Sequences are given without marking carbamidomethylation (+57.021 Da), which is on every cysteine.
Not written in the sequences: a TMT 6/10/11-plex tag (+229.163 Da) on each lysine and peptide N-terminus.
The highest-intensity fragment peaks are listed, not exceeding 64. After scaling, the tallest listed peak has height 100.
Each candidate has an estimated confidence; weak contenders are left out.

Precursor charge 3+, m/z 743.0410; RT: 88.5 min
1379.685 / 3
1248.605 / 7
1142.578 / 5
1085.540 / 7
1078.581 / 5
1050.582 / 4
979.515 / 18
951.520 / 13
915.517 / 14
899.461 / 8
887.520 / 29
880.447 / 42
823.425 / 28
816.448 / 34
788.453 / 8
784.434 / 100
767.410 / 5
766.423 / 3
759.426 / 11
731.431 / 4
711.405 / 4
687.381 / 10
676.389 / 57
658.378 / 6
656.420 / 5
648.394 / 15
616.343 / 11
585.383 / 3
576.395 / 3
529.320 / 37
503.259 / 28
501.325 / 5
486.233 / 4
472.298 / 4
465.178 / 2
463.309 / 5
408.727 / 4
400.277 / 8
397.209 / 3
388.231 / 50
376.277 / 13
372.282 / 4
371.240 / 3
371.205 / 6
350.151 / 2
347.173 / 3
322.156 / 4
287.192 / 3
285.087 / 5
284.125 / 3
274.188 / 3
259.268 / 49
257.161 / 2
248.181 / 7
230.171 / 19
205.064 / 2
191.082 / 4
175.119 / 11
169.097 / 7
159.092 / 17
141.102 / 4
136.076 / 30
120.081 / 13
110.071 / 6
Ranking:
#1 GLEFM(+15.99)GVYWDPALN(+0.98)NVR	99%
PTMs: oxidation on M5 and deamidation on N14
Formula: C99[13C]4H152N23[15N]O29S
Calculated mass: 2226.0982 Da
Error: +1.3 ppm
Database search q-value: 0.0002
Protein: Acetate kinase (ackA, P37877)
Location: 344-360
Measured neutral mass: 2226.101 Da
Order taken from the database: none
Labelled peaks: 120.081 -> imm F | 136.076 -> imm Y | 141.102 -> internal PA-CO | 159.092 -> imm W | 169.097 -> internal PA | 175.119 -> y1 | 205.064 -> internal M(+15.99)G | 230.171 -> whole tag | 257.161 -> y2-NH3 | 274.188 -> y2 | 284.125 -> internal DPA | 287.192 -> b1 | 322.156 -> internal YW-CO | 350.151 -> internal YW | 371.205 -> y3-NH3 | 372.282 -> a2 | 388.231 -> y3 | 397.209 -> internal DPAL | 400.277 -> b2 | 465.178 -> internal YWD | 486.233 -> y4-NH3 | 501.325 -> a3 | 503.259 -> y4 | 529.320 -> b3 | 616.343 -> y5 | 648.394 -> a4 | 658.378 -> b4-H2O | 676.389 -> b4 | 687.381 -> y6 | 759.426 -> b5-CH4SO | 767.410 -> y7-NH3 | 784.434 -> y7 | 816.448 -> b6-CH4SO | 823.425 -> b5 | 880.447 -> b6 | 899.461 -> y8 | 915.517 -> b7-CH4SO | 951.520 -> a7 | 979.515 -> b7 | 1078.581 -> b8-CH4SO | 1085.540 -> y9 | 1142.578 -> b8 | 1248.605 -> y10 | 1379.685 -> b10-CH4SO

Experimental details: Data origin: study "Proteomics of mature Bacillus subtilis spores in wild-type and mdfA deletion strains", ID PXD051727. The origin of the sample is Bacillus subtilis PY79. Recorded for this sample: strain: PY79; material: mature spores; extract: high pH reversed-phase peptide fraction; fraction: 4. Digestion protease: trypsin. For these measurements the instrument was Orbitrap Fusion.